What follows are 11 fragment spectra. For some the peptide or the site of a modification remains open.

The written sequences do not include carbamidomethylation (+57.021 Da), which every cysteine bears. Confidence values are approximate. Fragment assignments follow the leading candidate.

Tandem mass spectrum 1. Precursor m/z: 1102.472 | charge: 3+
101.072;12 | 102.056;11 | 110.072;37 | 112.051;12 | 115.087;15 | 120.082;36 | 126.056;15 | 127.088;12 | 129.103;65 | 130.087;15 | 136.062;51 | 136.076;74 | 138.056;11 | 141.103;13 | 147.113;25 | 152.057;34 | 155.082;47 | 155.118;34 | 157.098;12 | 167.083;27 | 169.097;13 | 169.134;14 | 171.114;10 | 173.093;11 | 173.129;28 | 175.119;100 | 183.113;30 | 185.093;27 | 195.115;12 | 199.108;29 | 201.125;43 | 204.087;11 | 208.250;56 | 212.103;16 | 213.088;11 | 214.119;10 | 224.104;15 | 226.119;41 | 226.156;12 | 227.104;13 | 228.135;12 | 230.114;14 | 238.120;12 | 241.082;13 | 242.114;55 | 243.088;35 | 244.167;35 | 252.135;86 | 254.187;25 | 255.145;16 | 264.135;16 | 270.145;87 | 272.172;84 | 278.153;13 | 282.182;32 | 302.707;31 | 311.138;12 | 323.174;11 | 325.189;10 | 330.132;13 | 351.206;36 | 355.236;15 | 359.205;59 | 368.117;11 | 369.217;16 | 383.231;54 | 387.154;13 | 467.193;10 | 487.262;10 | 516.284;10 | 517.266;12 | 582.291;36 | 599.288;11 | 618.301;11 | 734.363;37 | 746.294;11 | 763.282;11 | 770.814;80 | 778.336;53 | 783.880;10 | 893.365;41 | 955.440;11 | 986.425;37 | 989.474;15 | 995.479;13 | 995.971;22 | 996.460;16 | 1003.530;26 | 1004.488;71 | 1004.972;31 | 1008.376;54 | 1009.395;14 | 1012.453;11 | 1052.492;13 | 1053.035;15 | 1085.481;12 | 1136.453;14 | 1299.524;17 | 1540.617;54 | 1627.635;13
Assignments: 175.119 y1 | 272.172 y2 | 359.205 y3 | 487.262 y4 | 618.301 y5 | 778.336 y6 | 893.365 y7 | 1008.376 y8 | 1136.453 y9 | 1299.524 y10 | 1540.617 y13 | 770.814 y13 2+ | 1627.635 y14 | 201.125 b2 | 368.117 b3 | 1085.481 b21 2+ | 255.145 y2-NH3 | 183.113 b2-H2O | 270.145 b3-H3PO4 | 383.231 b4-H3PO4 | 734.363 b15-H3PO4 2+ | 173.129 a2 | 212.103 internal SAA-H2O | 224.104 internal SPG-H2O | 230.114 internal SAA | 242.114 internal SPG | 369.217 internal ALSP | 467.193 internal SS(ph)IV | 101.072 imm(Q) | 110.072 imm(H) | 136.076 imm(Y) | 1009.395 y8 isotope
Best hit: ISS(ph)IVSTTDSHQSAALSPGSYQDDCMQSPR
Estimated confidence: unlikely
Could also be: ISSIVS(ph)TTDSHQSAALSPGSYQDDCMQSPR - unlikely; ISSIVSTTDSHQS(ph)AALSPGSYQDDCMQSPR - unlikely; ISSIVSTTDS(ph)HQSAALSPGSYQDDCMQSPR - unlikely
The doubt is over which residue is modified.

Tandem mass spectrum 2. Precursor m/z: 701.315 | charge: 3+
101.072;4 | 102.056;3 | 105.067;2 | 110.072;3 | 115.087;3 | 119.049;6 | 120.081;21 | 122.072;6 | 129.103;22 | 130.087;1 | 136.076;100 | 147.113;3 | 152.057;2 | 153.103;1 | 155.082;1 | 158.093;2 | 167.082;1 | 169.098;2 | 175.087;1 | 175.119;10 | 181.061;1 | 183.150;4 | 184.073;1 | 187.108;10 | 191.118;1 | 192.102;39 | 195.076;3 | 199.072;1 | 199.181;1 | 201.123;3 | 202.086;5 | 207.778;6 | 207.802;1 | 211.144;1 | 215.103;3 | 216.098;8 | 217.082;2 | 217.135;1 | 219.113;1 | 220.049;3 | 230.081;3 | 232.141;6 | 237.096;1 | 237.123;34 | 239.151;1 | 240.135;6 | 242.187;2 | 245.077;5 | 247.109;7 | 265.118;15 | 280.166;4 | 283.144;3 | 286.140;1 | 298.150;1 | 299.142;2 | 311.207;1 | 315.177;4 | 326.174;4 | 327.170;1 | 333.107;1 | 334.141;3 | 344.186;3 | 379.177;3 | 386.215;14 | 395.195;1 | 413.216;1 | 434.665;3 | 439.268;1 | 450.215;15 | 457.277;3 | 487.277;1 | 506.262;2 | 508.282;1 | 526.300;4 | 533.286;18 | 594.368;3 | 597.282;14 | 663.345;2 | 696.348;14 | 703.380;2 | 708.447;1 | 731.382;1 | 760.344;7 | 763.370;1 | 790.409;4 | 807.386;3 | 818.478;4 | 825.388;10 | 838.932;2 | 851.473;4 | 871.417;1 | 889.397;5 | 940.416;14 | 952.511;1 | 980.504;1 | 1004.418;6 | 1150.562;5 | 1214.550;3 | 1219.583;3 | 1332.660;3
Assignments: 175.119 y1 | 232.141 y2 | 379.177 y3 | 450.215 y4 | 597.282 y5 | 299.142 y5 2+ | 760.344 y6 | 889.397 y7 | 1004.418 y8 | 1214.550 y10 | 265.118 b2 | 158.093 y1-NH3 | 315.177 y3-CH4SO | 386.215 y4-CH4SO | 533.286 y5-CH4SO | 696.348 y6-CH4SO | 825.388 y7-CH4SO | 940.416 y8-CH4SO | 1150.562 y10-CH4SO | 247.109 b2-H2O | 334.141 b3-H2O | 703.380 b6-H2O | 790.409 b7-H3PO4 | 237.123 a2 | 183.150 internal PL-CO | 191.118 internal FA-CO | 211.144 internal PL | 216.098 internal SQ | 217.082 internal DE-CO | 219.113 internal FA | 242.187 internal KL | 245.077 internal DE | 326.174 internal PLD | 457.277 internal SQKL | 101.072 imm(Q) | 102.056 imm(E) | 120.081 imm(F) | 136.076 imm(Y)
Best hit: YTSQKLS(ph)PLDEYFAM(ox)GR
Estimated confidence: probable

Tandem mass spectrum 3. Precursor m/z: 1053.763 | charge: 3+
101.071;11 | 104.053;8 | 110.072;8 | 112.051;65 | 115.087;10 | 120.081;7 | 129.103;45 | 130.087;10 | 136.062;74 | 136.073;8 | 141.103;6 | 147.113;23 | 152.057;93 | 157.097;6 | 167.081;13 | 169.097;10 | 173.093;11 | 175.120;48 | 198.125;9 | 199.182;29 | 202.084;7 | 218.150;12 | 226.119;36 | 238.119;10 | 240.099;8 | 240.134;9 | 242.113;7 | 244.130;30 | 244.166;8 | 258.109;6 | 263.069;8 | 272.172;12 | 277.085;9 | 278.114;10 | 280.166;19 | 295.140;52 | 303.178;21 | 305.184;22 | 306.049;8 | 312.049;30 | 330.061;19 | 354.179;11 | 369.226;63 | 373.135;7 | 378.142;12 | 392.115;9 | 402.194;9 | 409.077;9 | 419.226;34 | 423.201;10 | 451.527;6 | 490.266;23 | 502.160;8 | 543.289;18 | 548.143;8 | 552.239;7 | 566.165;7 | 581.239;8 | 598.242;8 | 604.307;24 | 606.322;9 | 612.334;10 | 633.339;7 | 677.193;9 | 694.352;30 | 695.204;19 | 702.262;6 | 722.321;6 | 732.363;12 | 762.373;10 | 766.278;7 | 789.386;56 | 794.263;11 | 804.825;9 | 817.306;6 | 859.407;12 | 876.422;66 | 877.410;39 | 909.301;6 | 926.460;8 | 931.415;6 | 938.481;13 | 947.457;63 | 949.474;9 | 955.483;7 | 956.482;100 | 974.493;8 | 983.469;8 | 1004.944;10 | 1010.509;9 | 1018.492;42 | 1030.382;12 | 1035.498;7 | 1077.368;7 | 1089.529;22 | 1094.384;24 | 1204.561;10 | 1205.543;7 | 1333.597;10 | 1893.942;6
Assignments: 147.113 y1 | 218.150 y2 | 305.184 y3 | 419.226 y4 | 490.266 y5 | 604.307 y6 | 732.363 y8 | 789.386 y9 | 876.422 y10 | 947.457 y11 | 1018.492 y12 | 1089.529 y13 | 1204.561 y14 | 1333.597 y15 | 566.165 b5 | 695.204 b6 | 794.263 b7 | 909.301 b8 | 1094.384 b10 | 129.103 y1-H2O | 130.087 y1-NH3 | 402.194 y4-NH3 | 859.407 y10-NH3 | 722.321 y16-H2O 2+ | 983.469 y21-H3PO4 2+ | 502.160 b5-CH4SO | 548.143 b5-H2O | 677.193 b6-H2O | 1030.382 b10-CH4SO | 1077.368 b10-NH3 | 766.278 a7 | 202.084 internal SGG | 258.109 internal DAA | 354.179 internal PQQ | 373.135 internal QED | 378.142 internal PLS(ph) | 392.115 internal DM(ox)E | 598.242 internal PQQED | 101.071 imm(Q) | 104.053 imm(M)
Best hit: MGDDM(ox)EVDNAPLS(ph)PQQEDAAASGGANANSAK selected as M+2
Estimated confidence: probable
Could also be: M(ox)GDDMEVDNAPLS(ph)PQQEDAAASGGANANSAK selected as M+2 - unlikely
The doubt is over which residue is modified.

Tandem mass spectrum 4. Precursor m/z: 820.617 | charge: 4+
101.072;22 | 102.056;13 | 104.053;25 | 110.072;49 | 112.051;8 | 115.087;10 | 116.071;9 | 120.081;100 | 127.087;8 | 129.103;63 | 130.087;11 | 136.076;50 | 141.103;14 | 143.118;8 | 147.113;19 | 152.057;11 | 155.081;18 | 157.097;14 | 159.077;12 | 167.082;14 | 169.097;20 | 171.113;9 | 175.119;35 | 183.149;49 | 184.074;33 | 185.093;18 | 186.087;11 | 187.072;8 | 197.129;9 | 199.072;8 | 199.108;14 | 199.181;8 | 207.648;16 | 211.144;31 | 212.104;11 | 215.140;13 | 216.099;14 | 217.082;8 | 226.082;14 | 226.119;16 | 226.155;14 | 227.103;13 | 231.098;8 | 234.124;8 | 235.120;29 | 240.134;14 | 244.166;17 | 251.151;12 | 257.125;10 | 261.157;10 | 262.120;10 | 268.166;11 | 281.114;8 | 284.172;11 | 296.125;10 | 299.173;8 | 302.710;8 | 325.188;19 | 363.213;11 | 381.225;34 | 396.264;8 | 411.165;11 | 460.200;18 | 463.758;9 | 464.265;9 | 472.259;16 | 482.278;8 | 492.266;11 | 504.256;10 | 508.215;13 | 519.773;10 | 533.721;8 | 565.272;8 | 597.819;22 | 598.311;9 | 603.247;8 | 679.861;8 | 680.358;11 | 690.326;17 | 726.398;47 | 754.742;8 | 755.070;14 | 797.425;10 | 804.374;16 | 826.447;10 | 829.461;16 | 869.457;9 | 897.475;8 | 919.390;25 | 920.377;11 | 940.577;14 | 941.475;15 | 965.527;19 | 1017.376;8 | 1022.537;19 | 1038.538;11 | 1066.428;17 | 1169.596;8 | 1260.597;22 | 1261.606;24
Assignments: -
Best hit: no reliable match

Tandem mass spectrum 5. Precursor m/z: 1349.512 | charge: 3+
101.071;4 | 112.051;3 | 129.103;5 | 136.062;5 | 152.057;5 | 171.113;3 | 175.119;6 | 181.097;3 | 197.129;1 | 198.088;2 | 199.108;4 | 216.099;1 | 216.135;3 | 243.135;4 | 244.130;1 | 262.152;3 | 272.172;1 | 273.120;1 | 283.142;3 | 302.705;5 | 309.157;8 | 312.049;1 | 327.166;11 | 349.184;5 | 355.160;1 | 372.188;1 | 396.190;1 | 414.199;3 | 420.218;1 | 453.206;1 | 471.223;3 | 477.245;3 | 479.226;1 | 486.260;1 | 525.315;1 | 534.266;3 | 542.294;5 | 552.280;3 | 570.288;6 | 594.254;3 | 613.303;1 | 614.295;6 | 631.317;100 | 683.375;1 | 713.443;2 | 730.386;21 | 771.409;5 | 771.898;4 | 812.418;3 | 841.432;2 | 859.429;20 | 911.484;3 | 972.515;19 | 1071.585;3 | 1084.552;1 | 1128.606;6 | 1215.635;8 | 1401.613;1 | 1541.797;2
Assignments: -
Best hit: none found

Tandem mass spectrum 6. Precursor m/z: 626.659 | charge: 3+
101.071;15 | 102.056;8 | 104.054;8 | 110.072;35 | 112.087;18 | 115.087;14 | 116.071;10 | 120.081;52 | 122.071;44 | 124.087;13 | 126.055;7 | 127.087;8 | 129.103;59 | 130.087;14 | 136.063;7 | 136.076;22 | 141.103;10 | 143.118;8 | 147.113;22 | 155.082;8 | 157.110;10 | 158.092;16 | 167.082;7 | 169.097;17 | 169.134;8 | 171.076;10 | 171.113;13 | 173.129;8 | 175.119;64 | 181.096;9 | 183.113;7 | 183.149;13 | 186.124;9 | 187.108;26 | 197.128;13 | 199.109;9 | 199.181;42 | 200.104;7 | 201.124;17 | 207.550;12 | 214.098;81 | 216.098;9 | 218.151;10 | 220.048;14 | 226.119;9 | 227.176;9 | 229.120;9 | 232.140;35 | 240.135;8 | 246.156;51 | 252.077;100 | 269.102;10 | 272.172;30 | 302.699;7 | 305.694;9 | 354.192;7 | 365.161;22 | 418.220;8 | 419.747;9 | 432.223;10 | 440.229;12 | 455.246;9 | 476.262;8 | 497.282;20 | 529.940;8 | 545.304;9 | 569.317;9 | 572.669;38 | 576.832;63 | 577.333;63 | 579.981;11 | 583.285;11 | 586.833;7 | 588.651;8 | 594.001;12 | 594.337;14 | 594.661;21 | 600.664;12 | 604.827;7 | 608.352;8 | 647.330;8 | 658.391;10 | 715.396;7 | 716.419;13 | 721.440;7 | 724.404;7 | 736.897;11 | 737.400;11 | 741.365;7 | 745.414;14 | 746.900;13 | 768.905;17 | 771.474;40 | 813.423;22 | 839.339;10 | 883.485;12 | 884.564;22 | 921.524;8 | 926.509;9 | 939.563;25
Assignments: -
Best hit: unidentified

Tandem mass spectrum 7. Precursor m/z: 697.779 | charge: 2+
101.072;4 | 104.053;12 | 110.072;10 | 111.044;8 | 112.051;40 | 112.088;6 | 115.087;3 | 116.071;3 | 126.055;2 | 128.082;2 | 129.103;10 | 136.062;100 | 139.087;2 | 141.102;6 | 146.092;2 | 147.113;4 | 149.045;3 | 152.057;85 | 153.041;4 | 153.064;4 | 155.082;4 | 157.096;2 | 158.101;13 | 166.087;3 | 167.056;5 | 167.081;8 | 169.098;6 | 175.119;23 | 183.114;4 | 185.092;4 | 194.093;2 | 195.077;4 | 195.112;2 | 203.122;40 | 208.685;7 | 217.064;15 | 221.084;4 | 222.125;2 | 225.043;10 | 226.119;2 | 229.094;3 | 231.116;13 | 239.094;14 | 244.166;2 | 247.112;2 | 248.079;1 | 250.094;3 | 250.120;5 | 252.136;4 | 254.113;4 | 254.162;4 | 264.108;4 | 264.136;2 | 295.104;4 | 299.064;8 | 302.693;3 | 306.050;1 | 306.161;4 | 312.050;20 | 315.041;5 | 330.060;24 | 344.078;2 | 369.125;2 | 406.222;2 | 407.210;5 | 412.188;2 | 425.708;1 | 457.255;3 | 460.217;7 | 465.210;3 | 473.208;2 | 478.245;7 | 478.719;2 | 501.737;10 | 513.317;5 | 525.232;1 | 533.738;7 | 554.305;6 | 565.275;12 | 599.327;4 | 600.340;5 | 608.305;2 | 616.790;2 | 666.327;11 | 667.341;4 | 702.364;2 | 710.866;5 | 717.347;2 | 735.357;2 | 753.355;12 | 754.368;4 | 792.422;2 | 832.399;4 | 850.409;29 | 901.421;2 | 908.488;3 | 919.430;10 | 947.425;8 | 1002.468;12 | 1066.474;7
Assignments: 175.119 y1 | 306.161 y2 | 407.210 y3 | 478.245 y4 | 565.275 y5 | 666.327 y6 | 753.355 y7 | 850.409 y8 | 425.708 y8 2+ | 231.116 b2 | 832.399 y8-H2O | 919.430 y9-H3PO4 | 1066.474 y10-H3PO4 | 533.738 y10-H3PO4 2+ | 203.122 a2 | 104.053 imm(M) | 112.088 imm(R-NH3) | 667.341 y6 isotope | 754.368 y7 isotope
Best hit: MVM(ox)S(ph)PSTSATMR
Estimated confidence: confident

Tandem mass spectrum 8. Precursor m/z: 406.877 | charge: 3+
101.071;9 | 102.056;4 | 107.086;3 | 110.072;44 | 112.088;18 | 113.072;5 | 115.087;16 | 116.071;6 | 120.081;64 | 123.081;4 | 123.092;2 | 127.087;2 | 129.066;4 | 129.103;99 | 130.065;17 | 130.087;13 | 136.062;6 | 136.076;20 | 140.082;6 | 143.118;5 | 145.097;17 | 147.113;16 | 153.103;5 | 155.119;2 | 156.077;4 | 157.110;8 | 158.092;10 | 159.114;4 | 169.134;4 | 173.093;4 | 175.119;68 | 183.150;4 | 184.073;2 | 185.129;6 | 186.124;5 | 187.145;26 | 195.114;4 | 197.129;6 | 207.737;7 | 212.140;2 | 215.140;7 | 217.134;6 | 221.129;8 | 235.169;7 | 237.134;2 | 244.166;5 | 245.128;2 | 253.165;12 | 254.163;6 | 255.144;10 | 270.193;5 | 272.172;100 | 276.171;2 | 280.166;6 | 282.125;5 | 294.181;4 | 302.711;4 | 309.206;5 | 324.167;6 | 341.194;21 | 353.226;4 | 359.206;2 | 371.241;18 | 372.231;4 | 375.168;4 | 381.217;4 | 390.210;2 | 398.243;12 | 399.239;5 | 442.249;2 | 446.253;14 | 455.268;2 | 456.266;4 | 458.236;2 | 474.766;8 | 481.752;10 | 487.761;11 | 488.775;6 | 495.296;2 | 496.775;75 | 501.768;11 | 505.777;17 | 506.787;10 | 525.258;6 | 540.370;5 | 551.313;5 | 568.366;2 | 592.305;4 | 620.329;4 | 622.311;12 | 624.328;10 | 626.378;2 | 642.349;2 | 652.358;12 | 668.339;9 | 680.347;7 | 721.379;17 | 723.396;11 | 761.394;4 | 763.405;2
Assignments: -
Best hit: unassigned

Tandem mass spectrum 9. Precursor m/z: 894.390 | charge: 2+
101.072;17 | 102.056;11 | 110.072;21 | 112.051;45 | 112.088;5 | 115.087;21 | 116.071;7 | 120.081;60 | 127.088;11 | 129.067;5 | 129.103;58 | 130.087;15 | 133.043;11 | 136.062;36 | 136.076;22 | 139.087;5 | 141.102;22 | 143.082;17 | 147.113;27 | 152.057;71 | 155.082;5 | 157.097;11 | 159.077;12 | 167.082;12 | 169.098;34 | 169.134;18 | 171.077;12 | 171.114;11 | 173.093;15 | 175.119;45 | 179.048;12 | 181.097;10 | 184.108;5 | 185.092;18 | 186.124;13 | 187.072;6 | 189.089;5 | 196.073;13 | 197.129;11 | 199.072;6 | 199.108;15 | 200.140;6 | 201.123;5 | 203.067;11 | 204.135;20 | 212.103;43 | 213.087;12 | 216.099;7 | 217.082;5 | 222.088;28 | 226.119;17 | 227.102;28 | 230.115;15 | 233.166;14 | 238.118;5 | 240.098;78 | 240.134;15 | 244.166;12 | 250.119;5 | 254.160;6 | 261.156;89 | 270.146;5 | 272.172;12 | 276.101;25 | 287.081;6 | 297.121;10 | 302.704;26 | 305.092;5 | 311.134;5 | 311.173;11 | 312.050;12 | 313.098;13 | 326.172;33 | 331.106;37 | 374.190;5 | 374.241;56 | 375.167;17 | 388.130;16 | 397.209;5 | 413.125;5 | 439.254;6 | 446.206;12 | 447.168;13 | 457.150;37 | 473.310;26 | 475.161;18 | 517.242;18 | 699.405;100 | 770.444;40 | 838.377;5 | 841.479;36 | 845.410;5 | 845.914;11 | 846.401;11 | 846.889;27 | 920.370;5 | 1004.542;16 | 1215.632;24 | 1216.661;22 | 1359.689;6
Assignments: 147.113 y1 | 204.135 y2 | 261.156 y3 | 374.241 y4 | 473.310 y5 | 699.405 y7 | 770.444 y8 | 841.479 y9 | 1004.542 y10 | 1215.632 y12 | 1359.689 y14 | 129.103 y1-H2O | 130.087 y1-NH3 | 186.124 y2-H2O | 171.077 b2-H3PO4 | 331.106 b3-H3PO4 | 388.130 b4-H3PO4 | 475.161 b5-H3PO4 | 920.370 b9-H3PO4 | 845.410 precursor-H3PO4 2+ | 240.134 internal AAP | 287.081 internal CGS-H2O | 305.092 internal CGS | 326.172 internal PEV | 375.167 internal PNY | 397.209 internal APEV | 439.254 internal PEVI | 446.206 internal PNYA | 517.242 internal PNYAA | 102.056 imm(E) | 133.043 imm(C(cam)) | 136.076 imm(Y)
Best hit: TS(ph)CGSPNYAAPEVIGGK
Estimated confidence: possible
Could also be: TSCGS(ph)PNYAAPEVIGGK - possible; T(ph)SCGSPNYAAPEVIGGK - unlikely
The doubt is over which residue is modified.

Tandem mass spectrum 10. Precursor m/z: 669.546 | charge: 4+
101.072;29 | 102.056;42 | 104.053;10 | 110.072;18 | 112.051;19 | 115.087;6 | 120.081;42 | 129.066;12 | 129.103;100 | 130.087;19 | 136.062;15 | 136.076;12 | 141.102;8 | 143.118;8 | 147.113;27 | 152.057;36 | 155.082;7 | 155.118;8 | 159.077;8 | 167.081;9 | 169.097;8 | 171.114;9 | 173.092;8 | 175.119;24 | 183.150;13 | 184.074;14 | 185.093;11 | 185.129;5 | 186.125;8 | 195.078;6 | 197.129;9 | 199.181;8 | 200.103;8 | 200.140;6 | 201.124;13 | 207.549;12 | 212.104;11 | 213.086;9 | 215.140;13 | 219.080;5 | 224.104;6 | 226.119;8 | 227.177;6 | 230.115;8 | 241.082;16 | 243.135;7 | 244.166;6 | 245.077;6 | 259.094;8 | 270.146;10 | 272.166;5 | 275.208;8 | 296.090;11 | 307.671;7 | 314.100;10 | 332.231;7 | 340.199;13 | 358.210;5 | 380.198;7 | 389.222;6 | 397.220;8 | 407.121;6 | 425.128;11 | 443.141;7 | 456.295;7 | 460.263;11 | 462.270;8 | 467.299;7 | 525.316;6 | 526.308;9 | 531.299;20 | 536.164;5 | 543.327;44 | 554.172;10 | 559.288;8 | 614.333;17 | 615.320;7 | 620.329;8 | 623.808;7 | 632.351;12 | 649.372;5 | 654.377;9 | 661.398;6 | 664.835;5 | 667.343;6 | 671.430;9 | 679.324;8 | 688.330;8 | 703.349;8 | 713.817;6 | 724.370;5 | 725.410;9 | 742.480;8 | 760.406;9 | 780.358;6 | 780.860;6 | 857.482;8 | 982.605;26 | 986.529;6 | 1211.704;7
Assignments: 147.113 y1 | 275.208 y2 | 332.231 y3 | 543.327 y5 | 272.166 y5 2+ | 671.430 y6 | 857.482 y8 | 986.529 y9 | 559.288 y10 2+ | 623.808 y11 2+ | 688.330 y12 2+ | 389.222 b3 | 460.263 b4 | 531.299 b5 | 632.351 b6 | 760.406 b7 | 129.103 y1-H2O | 130.087 y1-NH3 | 526.308 y5-NH3 | 679.324 y12-H2O 2+ | 780.358 y14-H3PO4 2+ | 467.299 b5-CH4SO | 614.333 b6-H2O | 615.320 b6-NH3 | 307.671 b6-H2O 2+ | 340.199 internal KPN | 397.220 internal KPNG | 101.072 imm(Q) | 102.056 imm(E) | 104.053 imm(M) | 780.860 y14-H3PO4 2+ isotope
Best hit: KLM(ox)AATQEES(ph)DEEMEDAKPNGKK
Estimated confidence: confident

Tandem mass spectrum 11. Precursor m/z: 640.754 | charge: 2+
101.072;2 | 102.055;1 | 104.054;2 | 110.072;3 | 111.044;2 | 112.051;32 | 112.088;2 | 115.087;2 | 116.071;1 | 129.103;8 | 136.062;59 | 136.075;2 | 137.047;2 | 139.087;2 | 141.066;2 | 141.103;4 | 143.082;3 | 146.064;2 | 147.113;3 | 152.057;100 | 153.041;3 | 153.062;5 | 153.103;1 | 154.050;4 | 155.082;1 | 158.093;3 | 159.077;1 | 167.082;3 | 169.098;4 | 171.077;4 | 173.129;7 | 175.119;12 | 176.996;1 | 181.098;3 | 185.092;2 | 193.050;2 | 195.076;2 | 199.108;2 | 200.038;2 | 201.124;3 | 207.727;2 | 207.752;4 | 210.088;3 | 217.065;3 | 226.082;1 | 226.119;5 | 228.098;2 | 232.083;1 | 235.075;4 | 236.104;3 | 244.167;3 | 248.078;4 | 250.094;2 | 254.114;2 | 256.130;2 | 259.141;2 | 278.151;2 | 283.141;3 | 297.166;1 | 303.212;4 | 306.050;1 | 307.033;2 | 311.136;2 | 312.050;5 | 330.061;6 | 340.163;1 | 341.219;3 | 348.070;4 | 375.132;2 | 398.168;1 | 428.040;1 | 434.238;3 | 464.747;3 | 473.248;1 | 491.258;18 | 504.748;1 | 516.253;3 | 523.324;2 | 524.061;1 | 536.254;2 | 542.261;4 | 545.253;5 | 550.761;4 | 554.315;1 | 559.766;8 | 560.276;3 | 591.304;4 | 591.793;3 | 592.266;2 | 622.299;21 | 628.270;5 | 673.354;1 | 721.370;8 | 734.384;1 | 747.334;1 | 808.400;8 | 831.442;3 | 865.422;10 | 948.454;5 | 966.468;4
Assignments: 175.119 y1 | 434.238 y4 | 491.258 y5 | 622.299 y6 | 721.370 y7 | 808.400 y8 | 865.422 y9 | 966.468 y10 | 158.093 y1-NH3 | 259.141 y2-NH3 | 473.248 y5-H2O | 948.454 y10-H2O | 217.065 b2-H3PO4 | 375.132 b4-H3PO4 | 104.054 imm(M) | 112.088 imm(R-NH3)
Best hit: S(ph)M(ox)TGSVMGGTTR
Estimated confidence: probable
Could also be: SM(ox)T(ph)GSVMGGTTR - unlikely
The doubt is over which residue is modified.

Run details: The origin of the sample is Neurospora crassa. Acquisition instrument: Q Exactive.